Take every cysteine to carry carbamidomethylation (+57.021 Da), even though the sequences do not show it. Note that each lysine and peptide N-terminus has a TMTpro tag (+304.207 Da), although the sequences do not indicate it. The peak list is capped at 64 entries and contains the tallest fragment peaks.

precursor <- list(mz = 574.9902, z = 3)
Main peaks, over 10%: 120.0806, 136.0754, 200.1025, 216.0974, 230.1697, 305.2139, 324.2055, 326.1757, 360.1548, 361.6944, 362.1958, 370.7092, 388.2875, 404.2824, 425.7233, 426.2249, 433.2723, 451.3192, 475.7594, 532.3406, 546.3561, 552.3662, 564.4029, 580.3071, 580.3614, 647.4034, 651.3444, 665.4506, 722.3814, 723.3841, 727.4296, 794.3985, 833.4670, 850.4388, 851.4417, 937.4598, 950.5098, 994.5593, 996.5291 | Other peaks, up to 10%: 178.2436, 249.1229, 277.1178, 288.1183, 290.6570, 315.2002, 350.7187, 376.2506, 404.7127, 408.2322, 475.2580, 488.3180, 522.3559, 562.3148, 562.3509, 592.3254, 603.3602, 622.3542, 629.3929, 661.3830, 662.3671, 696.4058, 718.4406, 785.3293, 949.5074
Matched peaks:
* 451.3192 = y1+
* 580.3614 = y2+
* 727.4296 = y3+
* 433.2723 = b1+
* 546.3561 = b2+
* 647.4034 = b3+
* 718.4406 = b4+
* 833.4670 = b5+
* 996.5291 = b6+
* 562.3509 = y2-H2O+
* 629.3929 = b3-H2O+
* 288.1183 = internal TAD
* 120.0806 = Imm-F
* 136.0754 = Imm-Y
* 305.2139 = whole tag
Proposed peptide: QLTADYFEK, 99%
Chemical formula: C67[13C]14H125N13[15N]4O23
Matched intensity: 39%
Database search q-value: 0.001
Protein match: AP-4 complex subunit beta-1 (AP4B1, Q9Y6B7)
Location: 625-633
Order taken from the database: none

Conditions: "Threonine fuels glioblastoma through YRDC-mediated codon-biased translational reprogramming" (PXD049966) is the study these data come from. The analysed material came from Homo sapiens. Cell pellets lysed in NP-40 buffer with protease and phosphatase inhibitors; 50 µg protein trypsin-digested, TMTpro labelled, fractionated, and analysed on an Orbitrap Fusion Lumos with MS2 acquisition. Sample details: strain: GSC456; material: glioblastoma stem cells; health: glioblastoma; fraction: 04. The proteins underwent trypsin digestion. Measured on Orbitrap Fusion Lumos (HCD).